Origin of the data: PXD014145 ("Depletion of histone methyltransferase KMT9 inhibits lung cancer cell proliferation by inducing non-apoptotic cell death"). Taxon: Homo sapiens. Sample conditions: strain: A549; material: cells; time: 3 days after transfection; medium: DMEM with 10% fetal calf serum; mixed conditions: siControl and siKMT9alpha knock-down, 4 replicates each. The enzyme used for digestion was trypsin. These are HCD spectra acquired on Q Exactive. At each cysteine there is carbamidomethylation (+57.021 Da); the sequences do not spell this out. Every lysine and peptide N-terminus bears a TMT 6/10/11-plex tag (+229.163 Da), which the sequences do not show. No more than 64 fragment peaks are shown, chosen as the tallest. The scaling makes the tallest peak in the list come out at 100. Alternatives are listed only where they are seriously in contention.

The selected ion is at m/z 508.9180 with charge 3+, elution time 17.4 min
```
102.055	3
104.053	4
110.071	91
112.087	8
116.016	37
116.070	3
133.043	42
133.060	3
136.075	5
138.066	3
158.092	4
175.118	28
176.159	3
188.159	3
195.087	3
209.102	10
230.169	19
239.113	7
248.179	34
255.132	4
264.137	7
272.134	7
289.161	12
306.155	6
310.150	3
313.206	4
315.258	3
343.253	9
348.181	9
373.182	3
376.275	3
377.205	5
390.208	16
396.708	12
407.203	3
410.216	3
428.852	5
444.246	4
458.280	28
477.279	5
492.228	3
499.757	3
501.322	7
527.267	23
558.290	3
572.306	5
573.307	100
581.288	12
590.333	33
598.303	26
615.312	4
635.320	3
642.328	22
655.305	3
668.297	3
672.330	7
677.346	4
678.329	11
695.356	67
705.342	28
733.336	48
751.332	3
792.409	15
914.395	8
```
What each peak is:
| m/z | ion |
|---|---|
| 175.118 | y1 +R |
| 289.161 | y2 +N |
| 390.208 | y3 +T |
| 527.267 | y4 +H |
| 264.137 | y4(2+) |
| 598.303 | y5 +A |
| 695.356 | y6 +P |
| 348.181 | y6(2+) |
| 792.409 | y7 +P |
| 396.708 | y7(2+) |
| 343.253 | b1 +L |
| 458.280 | b2 +D |
| 573.307 | b3 +D |
| 733.336 | b4 +C |
| 158.092 | y1-17 |
| 272.134 | y2-17 |
| 373.182 | y3-17 |
| 255.132 | y4-18(2+) |
| 677.346 | y6-18 |
| 678.329 | y6-17 |
| 315.258 | a1 |
| 705.342 | a4 |
| 209.102 | int AH |
| 239.113 | int HT |
| 306.155 | int PAH |
| 310.150 | int AHT |
| 407.203 | int PAHT |
| 110.071 | imm(H) |
| 112.087 | imm(R-17) |
| 133.043 | imm(C(cam)) |
| 230.169 | cleaved tag |
Sequence: LDDCPPAHTNR
Probability: 99%
Also possible: none in contention
Mods: only the fixed ones
Formula: C60[13C]4H102N19[15N]O21S
Calculated mass: 1523.7354 Da
Mass error: -2.1 ppm
Bond coverage: 10 of 10
Species: Homo sapiens
Precursor neutral mass: 1523.732 Da